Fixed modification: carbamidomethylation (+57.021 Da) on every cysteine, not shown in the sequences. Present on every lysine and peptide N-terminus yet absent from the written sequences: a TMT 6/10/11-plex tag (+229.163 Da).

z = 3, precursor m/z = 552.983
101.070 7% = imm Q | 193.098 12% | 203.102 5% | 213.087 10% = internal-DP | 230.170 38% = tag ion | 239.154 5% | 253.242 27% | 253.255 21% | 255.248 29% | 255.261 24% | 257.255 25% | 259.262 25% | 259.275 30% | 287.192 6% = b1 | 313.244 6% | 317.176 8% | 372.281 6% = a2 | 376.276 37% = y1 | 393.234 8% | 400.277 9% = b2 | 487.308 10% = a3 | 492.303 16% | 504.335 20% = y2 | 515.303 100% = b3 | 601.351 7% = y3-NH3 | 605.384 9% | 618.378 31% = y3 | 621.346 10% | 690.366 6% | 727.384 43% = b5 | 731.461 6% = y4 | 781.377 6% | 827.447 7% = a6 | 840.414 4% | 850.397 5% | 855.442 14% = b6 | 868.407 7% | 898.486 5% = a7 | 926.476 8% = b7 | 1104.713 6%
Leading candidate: GIDPDQAINQK 99%
Calculated monoisotopic mass: 1655.9248 Da | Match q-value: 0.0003 | Observed mass: 1655.927 Da

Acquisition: The sample originates from Mytilus galloprovincialis. Experimental condition: material: oocytes; multiplexed conditions: seawater control, DMSO 1.5 M, ethylene glycol 1.5 M, each cryoprotectant with flash freezing or monitored slow freezing; fraction: 4. The peptides come from proteins digested with trypsin. Measured on LTQ Orbitrap Elite.